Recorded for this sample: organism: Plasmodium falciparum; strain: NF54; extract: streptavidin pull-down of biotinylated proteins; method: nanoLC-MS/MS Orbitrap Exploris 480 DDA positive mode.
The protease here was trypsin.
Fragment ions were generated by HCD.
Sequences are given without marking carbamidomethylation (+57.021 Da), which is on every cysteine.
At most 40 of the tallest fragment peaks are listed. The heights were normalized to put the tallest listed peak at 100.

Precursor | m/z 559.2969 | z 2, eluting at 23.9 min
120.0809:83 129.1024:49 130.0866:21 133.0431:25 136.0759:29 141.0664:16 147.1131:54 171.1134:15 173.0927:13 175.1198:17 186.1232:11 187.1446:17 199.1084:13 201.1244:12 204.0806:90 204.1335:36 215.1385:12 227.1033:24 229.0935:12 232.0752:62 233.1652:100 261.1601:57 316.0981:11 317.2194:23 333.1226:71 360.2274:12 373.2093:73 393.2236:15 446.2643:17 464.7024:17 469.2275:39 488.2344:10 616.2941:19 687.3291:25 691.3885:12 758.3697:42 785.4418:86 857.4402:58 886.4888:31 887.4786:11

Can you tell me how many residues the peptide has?
11 residues in total.

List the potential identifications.
1. FIVAAGADPEK (fairly confident, 90%)

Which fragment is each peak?
120.0809: imm F
129.1024: y1-H2O
130.0866: y1-NH3
147.1131: y1
171.1134: VA internal
199.1084: PE-CO internal
227.1033: PE internal
233.1652: a2
261.1601: b2
360.2274: b3
373.2093: y3
488.2344: y4
616.2941: y6
687.3291: y7
758.3697: y8
857.4402: y9

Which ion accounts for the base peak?
At m/z 233.1652: a2, corresponding to the first 2 residues (FI), charge 1+, minus CO.

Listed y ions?
y1, y3, y4, y6, y7, y8 and y9.

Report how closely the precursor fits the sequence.
The calculated m/z is 559.2980, so the error is -2.0 ppm.